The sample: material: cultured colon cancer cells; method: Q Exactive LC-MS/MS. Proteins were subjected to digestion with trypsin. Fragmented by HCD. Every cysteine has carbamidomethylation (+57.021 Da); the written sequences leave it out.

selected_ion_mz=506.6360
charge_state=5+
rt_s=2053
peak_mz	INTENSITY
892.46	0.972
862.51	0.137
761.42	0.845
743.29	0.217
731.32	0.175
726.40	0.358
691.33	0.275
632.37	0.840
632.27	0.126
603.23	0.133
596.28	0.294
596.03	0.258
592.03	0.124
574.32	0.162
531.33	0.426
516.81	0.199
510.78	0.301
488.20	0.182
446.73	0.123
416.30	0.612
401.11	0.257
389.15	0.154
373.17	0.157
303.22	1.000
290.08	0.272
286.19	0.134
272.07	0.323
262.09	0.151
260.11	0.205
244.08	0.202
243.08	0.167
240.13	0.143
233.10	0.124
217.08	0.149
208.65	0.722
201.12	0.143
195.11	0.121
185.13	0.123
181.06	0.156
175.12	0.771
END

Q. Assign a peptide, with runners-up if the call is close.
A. MQCEVKDEKDDMKMETDIKR - secure

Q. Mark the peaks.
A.
303.22,y2
892.46,y7
761.42,y6
632.37,y5
175.12,y1
208.65,y3++
416.30,y3
531.33,y4
272.07,internal CE-H2O
510.78,y8++
691.33,y11++
290.08,internal CE
260.11,b2
488.20,internal DEKD
243.08,b2-NH3
373.17,internal KDE
389.15,internal CEV
262.09,internal CE-CO
217.08,internal TD
286.19,y2-NH3
632.27,b10++
446.73,y7++

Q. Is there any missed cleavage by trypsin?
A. Number missed: 4, directly after K6, K9, K13 and K19.

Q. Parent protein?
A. Protein LLP homolog (LLPH, Q9BRT6), residues 62 to 81.